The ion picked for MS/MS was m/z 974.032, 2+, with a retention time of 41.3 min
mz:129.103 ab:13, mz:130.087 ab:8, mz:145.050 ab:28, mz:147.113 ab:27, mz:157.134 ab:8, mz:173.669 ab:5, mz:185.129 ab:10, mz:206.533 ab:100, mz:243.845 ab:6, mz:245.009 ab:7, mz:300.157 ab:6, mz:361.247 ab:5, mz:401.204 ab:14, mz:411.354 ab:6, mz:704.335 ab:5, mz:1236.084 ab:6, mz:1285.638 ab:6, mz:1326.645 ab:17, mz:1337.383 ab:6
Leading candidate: AIDTINLANREDFLTLK
P(correct): 0.90
Calculated monoisotopic mass: 1946.0473 Da
Intensity explained: 32%
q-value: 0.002
Order taken from the database: A1-I2, I5-L14, T15-L16
Assigned peaks: [(147.113, "y1"), (361.247, "y3"), (185.129, "b2"), (300.157, "b3"), (401.204, "b4"), (129.103, "y1-18"), (130.087, "y1-17"), (157.134, "a2")]

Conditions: Sample source (organism): Pyrococcus furiosus. Sample details: material: His-tag affinity eluate from cell lysate; genotype: His-tagged rpoD (RNA polymerase subunit D); treatment: pulldown bait: His-tagged RNA polymerase; time: 12 hours growth; medium: half-strength SME with yeast extract, peptone, pyruvate; setting: 95 °C, anaerobic. Protease: trypsin. Instrument | Q Exactive HF.